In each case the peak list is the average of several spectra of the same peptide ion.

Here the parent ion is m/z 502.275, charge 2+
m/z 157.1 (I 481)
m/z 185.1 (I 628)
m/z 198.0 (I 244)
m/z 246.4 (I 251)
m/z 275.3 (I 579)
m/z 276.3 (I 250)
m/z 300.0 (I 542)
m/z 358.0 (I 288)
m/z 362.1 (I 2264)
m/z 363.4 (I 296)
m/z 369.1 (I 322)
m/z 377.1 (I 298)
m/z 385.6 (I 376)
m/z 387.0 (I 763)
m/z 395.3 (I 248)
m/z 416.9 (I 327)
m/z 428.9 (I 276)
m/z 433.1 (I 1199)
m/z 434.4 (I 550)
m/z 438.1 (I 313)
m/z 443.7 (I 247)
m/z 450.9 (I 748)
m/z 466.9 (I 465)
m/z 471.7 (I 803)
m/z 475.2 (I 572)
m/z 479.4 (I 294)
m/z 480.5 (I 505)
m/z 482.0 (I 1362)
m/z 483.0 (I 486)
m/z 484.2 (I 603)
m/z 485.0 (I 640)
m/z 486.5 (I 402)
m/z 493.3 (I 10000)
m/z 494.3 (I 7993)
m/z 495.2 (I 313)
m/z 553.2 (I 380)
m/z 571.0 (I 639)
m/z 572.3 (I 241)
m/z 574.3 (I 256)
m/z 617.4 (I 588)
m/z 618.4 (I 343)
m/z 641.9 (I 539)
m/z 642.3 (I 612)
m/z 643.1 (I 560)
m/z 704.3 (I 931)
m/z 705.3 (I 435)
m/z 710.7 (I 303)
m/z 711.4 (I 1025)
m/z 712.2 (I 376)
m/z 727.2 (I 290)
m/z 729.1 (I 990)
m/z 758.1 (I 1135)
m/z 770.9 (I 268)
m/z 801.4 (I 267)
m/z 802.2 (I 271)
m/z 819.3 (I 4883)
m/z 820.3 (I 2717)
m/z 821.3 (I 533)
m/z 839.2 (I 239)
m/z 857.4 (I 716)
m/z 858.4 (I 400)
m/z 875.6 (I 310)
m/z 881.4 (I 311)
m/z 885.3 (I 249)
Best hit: AIDSLAASGAK (0.99)
Chemical formula: C42H74N12O16; Theoretical neutral mass: 1002.5346 Da; Intensity explained: 56%; Backbone bonds with an ion: 7 of 10; Species: Escherichia coli; Order not fixed by the main ion series: A1-I2, L5-A6, G9-A10
Fragment annotation: 157.1 is a2+ | 185.1 is b2+ | 300.0 is b3+ | 362.1 is y4+ | 369.1 is b4-H2O+ | 387.0 is b4+ | 433.1 is y5+ | 482.0 is b5-H2O+ | 483.0 is b5-H2O+ isotope | 493.3 is prec-H2O++ | 553.2 is b6-H2O+ | 617.4 is y7+ | 642.3 is b7+ | 704.3 is y8+ | 705.3 is y8+ isotope | 711.4 is b8-H2O+ | 729.1 is b8+ | 801.4 is y9-H2O+ | 819.3 is y9+ | 820.3 is y9+ isotope | 857.4 is b10+ | 858.4 is b10+ isotope

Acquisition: Sample organism: Escherichia coli. Fragmentation | CID. Low-resolution MS/MS; allow 0.5 m/z on fragment masses.